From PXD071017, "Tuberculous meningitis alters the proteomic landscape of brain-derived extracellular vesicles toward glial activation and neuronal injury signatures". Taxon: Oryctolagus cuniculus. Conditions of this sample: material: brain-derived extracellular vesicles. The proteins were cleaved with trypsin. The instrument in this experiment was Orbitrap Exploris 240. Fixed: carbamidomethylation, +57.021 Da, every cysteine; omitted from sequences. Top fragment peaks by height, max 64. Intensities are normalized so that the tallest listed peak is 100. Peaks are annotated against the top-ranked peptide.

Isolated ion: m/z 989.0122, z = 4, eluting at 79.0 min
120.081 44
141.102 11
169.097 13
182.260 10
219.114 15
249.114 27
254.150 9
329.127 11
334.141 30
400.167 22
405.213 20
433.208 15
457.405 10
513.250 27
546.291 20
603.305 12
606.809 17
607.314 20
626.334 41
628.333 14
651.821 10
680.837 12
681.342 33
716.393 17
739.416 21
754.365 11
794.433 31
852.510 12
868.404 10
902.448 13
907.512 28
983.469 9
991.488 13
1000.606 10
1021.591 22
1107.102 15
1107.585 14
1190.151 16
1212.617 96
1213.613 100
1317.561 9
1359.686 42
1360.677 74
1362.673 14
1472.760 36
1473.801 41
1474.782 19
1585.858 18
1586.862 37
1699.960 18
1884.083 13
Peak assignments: y10 at 1212.62, y10^2 at 606.81, y11 at 1359.69, y12 at 1472.76, y13 at 1585.86, y21^2 at 1190.15, b2 at 219.11, b3 at 334.14, b4 at 433.21, b5 at 546.29, b6 at 603.31, b7 at 716.39, a4 at 405.21, int(PAC) at 329.13, int(APAC) at 400.17, int(PACAL) at 513.25, int(PACALL) at 626.33, immonium F at 120.08, y10^2 M+1 at 607.31, y10 M+1 at 1213.61
Putative peptide: FADVLGLEEETLGTVPAPACALLLLFPLTAQHENFR [0.90]
Mods: only the fixed ones
Elemental formula: C181H282N44O53S
Precursor error: -6.3 ppm
Cleavages seen: 11 of 35
Measured neutral mass: 3952.020 Da